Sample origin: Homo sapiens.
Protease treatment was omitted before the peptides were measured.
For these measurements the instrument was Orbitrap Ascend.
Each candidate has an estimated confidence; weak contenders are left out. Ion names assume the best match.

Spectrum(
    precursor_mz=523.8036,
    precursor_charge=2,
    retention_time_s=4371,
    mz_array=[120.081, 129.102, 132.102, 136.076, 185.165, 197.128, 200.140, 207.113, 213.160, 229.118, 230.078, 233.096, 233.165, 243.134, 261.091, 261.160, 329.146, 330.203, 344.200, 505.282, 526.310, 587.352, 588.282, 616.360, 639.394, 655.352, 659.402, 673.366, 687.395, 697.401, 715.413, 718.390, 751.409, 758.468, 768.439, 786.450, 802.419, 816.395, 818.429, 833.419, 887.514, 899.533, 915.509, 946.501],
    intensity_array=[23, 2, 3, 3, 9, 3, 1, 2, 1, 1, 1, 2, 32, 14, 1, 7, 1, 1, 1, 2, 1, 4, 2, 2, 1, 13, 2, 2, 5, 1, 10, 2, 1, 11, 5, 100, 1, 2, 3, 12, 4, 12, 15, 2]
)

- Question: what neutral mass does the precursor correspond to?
  That works out to 1045.593 Da: (m/z − 1.00728) × 2.

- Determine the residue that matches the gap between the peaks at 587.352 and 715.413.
  Here the gap is 128.061, a match for glutamine (Q) with its residue mass of 128.059.

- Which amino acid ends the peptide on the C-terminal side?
  It is leucine or isoleucine (L/I).

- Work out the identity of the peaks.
  132.102 y1, 587.352 y5, 715.413 y6, 899.533 y8, 261.160 b2, 616.360 b5, 687.395 b6, 344.200 b6(2+), 915.509 b8, 243.134 y2-18, 697.401 y6-18, 233.165 a2, 659.402 a6, 887.514 a8, 229.118 int VE, 120.081 Imm-F

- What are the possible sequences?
  - FLAQRAVEL | 0.99
Probable co-eluting peptide: VLDNVKMNL/2 at m/z 523.29, with 213.160 b2, 505.282 y4, 718.390 y6, 833.419 y7, 946.501 y8